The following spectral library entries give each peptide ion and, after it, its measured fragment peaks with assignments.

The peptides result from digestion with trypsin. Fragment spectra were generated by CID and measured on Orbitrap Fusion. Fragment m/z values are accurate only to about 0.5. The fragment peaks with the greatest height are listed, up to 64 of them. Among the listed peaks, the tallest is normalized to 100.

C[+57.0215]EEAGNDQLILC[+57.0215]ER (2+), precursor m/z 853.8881
290.0	5	b2
419.1	7	b3
446.5	4	?
464.2	39	y3
465.1	8	y3 isotope
490.1	7	b4
577.3	100	y4
578.2	21	y4 isotope
616.3	6	?
677.4	8	?
690.4	29	y5
691.5	6	y5 isotope
716.2	4	?
740.8	6	?
771.7	4	?
776.3	8	b7
780.3	7	?
785.9	5	?
790.3	4	?
796.6	9	?
803.4	13	y6
804.3	9	?
805.5	6	?
809.9	7	?
817.8	5	?
821.2	8	?
823.7	5	?
834.9	6	?
836.1	12	?
837.4	4	?
839.8	5	?
844.8	11	precursor-18^2+
845.4	7	?
886.7	4	?
888.3	5	?
919.5	5	?
931.5	12	y7
1000.5	14	b9-17
1001.5	7	b9-17 isotope
1018.5	4	?
1046.6	12	y8
1047.5	6	y8 isotope
1048.4	5	?
1061.0	5	?
1078.2	5	?
1095.5	5	?
1098.6	4	?
1112.5	10	b10-18
1113.5	24	b10-17
1114.4	10	b10-17 isotope
1130.5	17	b10
1131.5	10	b10 isotope
1160.6	8	y9
1217.6	25	y10
1218.7	13	y10 isotope
1226.6	8	b11-17
1228.9	4	?
1243.6	10	b11
1244.6	7	b11 isotope
1288.6	14	y11
1289.6	11	y11 isotope
1417.7	8	y12
1418.7	6	y12 isotope
1532.7	10	b13
Conf.: 99%

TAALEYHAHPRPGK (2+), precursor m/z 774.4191
225.9	9	?
243.1	7	?
244.2	6	?
302.2	7	?
426.2	10	?
491.3	6	?
506.2	7	?
543.4	6	?
554.3	78	y5
555.2	29	y5 isotope
563.5	10	?
574.2	8	?
583.2	6	?
586.4	10	?
603.2	7	?
639.3	8	?
659.7	6	?
661.1	17	?
668.3	9	?
680.0	8	?
685.3	8	?
688.4	9	y12^2+
691.5	44	y6
693.3	14	?
701.3	9	?
708.4	22	?
709.4	26	?
710.5	100	?
711.4	12	?
717.6	8	?
721.2	7	?
723.8	9	y13^2+
726.1	8	?
739.4	16	?
741.8	11	?
744.3	6	?
747.4	9	?
750.6	8	?
752.4	11	?
753.5	12	?
756.6	87	?
757.5	15	?
758.3	11	?
762.5	27	y7
763.4	7	y7 isotope
765.6	40	precursor-18^2+
786.6	6	b7
803.7	8	?
810.8	8	?
852.4	6	?
857.4	43	b8
858.3	11	b8 isotope
899.6	26	y8
900.3	7	?
950.5	9	?
966.6	17	?
967.4	7	?
994.5	26	b9
995.5	45	?
996.2	7	?
1062.5	17	y9
1063.7	10	y9 isotope
1087.9	10	?
1247.5	18	b11
Conf.: 99%